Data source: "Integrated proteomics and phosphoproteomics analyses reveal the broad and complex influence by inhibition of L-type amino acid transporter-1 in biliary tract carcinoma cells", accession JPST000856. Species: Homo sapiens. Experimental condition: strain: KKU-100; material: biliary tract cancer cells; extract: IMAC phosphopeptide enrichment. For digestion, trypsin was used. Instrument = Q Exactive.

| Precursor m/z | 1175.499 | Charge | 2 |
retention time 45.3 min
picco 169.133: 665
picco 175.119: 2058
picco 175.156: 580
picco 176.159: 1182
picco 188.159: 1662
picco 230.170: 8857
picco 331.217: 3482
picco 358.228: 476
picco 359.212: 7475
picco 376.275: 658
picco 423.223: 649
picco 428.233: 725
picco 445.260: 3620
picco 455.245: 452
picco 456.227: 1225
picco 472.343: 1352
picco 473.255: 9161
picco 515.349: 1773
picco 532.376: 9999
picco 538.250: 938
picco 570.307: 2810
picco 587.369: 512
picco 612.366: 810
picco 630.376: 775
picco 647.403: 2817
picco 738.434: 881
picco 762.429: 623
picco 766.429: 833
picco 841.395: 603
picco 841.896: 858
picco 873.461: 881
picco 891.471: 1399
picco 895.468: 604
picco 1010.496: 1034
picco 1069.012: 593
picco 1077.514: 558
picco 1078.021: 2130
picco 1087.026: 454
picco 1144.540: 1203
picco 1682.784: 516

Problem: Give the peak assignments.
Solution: y1 = 175.119 | whole tag = 230.170 | a1 = 331.217 | b1 = 359.212 | int(PPVE) = 423.223 | a2 = 445.260 | b2-H2O = 455.245 | b2-NH3 = 456.227 | b2 = 473.255 | y2-NH3 = 515.349 | y2 = 532.376 | int(PPVED) = 538.250 | b3 = 570.307 | y3-NH3 = 630.376 | y3 = 647.403 | a5 = 738.434 | y4 = 762.429 | b5 = 766.429 | y5-H2O = 873.461 | y5 = 891.471 | b6 = 895.468 | b7 = 1010.496

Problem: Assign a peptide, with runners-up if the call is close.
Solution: (tmt)-ENPPVEDS(ph)S(ph)DEDDK(tmt)R
Conf.: 0.99

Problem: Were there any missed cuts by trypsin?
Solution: Uncut after K14; total 1.

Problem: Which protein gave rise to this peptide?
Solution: Dolichyl-diphosphooligosaccharide--protein glycosyltransferase subunit STT3B (STT3B, Q8TCJ2), residues 491 to 505.

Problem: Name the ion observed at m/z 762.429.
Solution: The annotation at m/z 762.429 is y4, which stands for the last 4 residues (DDKR), charge 1+.

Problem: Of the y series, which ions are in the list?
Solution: y1, y2, y3, y4 and y5.